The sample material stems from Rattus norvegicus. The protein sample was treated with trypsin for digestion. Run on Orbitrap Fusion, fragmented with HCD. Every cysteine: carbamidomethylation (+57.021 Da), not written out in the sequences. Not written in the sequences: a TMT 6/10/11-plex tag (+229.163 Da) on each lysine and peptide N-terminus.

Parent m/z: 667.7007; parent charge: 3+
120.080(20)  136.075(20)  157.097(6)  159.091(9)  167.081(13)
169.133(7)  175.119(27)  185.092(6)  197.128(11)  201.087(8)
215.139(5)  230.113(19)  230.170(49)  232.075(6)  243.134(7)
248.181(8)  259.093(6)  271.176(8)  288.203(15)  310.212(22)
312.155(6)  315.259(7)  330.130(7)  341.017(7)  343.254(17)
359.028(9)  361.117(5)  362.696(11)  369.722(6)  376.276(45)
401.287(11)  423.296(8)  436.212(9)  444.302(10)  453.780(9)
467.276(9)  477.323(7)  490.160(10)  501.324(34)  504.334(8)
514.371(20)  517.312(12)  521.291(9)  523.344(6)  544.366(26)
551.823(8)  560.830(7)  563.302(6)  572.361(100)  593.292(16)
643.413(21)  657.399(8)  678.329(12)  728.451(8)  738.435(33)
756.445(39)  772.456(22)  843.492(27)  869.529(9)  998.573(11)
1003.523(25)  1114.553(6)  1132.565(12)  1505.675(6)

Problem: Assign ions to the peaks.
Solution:
175.119: y1
288.203: y2
401.287: y3
514.371: y4
643.413: y5
772.456: y6
843.492: y7
1003.523: y8
1132.565: y9
343.254: b1
444.302: b2
501.324: b3
572.361: b4
756.445: b6
869.529: b7
998.573: b8
271.176: y2-NH3
1114.553: y9-H2O
738.435: b6-H2O
315.259: a1
544.366: a4
728.451: a6
157.097: internal-PS-CO
167.081: internal-PS-H2O
185.092: internal-PS
201.087: internal-AE
215.139: internal-LE-CO
230.113: internal-TGA
232.075: internal-CA
243.134: internal-LE
259.093: internal-EE
330.130: internal-AEE
361.117: internal-ECA
490.160: internal-ECAE
230.170: intact tag

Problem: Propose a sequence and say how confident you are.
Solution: ITGAPSLECAEEILLR (confidence 99%)

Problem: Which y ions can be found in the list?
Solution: y1, y2, y3, y4, y5, y6, y7, y8 and y9.

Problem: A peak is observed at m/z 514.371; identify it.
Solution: m/z 514.371: y4, the last 4 residues (ILLR), charge 1+.